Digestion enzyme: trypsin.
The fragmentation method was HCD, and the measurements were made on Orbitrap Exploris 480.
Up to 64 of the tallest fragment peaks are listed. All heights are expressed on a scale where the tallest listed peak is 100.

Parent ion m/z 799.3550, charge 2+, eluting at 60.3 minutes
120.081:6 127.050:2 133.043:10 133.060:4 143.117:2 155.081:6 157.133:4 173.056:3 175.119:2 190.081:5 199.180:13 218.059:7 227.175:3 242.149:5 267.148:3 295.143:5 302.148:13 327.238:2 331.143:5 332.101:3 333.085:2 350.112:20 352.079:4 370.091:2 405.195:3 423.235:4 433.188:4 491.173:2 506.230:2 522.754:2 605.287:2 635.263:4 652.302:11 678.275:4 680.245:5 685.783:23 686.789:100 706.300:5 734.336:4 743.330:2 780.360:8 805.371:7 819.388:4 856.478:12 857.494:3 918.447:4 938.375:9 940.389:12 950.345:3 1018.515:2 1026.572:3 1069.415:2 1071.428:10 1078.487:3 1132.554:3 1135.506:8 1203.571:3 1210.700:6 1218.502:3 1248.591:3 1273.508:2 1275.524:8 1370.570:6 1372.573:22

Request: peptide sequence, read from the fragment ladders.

A precursor at m/z 799.3550 with charge 2+ means a neutral mass of 1596.695 Da.

y ions read from the C-terminal end; the starting point is water plus a proton (19.018):
y1 133.060: +114.042 = N
y2 190.081: +57.021 = G
y3 350.112: +160.031 = C(+57.02)
y 680.245: +330.133 = residues left unassigned
Step from the last y ion to MH+: 917.46 = residues left unassigned

b series (read from the N-terminus; start 1.007, a proton):
b 605.287: +604.280 = residues left unassigned
b 734.336: +129.049 = E
b 805.371: +71.035 = A
b 918.447: +113.076 = L/I
b 1078.487: +160.040 = C(+57.02)
b 1135.506: +57.019 = G
b 1248.591: +113.085 = L/I
Whole peptide (MH+, less water) minus the last b ion: 331.10 = residues left unassigned

Combined: [gap 604.280]EALC(+57.02)GLC(+57.02)GN. These steps give only the mass of each gap. Any L could be I.

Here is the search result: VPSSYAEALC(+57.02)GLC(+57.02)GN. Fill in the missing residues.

VPSSYA weighs 604.286, for the gap of 604.280.
Whole peptide: calculated 1596.691 Da, measured 1596.695.

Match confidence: 90%
Explained peaks: 133.06 (y1) | 190.08 (y2) | 350.11 (y3) | 680.25 (y6) | 605.29 (b6) | 734.34 (b7) | 805.37 (b8) | 918.45 (b9) | 1078.49 (b10) | 1135.51 (b11) | 1248.59 (b12) | 173.06 (y2-NH3) | 332.10 (y3-H2O) | 333.09 (y3-NH3) | 133.04 (imm. C(cam))